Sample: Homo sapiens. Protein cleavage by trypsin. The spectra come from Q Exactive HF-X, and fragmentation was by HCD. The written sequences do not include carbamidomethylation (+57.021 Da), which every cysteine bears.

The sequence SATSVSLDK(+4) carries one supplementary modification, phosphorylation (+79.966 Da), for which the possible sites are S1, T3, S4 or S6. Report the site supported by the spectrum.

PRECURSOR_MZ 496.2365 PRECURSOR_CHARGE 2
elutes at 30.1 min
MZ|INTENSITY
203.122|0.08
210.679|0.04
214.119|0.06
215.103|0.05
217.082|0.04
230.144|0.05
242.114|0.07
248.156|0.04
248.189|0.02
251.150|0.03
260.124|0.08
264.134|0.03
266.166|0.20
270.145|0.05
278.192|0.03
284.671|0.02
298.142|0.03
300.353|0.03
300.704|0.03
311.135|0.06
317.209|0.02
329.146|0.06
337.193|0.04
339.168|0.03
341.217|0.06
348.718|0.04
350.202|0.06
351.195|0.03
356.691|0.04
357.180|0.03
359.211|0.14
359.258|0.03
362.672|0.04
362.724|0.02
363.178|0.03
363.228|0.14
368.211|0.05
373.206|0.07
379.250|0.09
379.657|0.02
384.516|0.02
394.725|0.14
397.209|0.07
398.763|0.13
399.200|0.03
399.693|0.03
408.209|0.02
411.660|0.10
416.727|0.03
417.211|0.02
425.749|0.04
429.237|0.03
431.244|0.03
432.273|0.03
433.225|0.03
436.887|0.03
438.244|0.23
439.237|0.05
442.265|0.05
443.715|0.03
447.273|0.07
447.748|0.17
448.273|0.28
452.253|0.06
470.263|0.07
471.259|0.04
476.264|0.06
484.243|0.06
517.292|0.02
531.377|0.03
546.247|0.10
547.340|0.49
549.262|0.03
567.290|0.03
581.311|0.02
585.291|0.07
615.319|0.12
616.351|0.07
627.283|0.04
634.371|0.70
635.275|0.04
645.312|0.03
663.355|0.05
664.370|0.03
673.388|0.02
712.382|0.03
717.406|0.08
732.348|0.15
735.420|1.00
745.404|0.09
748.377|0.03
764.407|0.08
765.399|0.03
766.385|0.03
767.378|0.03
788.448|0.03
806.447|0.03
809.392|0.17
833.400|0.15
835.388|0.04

The modification resides on S6; written in full, SATSVS(ph)LDK(+4). Modification at S6 explains y4 at 546.247 and y5 at 645.312; modification at S4 does not. It is S6, and not T3, that fits b3 at 260.124, y4 at 546.247 and y6 at 732.348. S6 fits y4 at 546.247, y6 at 732.348 and y7 at 833.400; the alternative, S1, fails to.

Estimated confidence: 99%
Peak annotations:
242.114,b3-18
248.156,y2-18
260.124,b3
266.166,y2
329.146,b4-18
368.211,y7-98^2
379.250,y3
443.715,y8-18^2
448.273,y4-98
546.247,y4
547.340,y5-98
634.371,y6-98
645.312,y5
732.348,y6
735.420,y7-98
806.447,y8-98
833.400,y7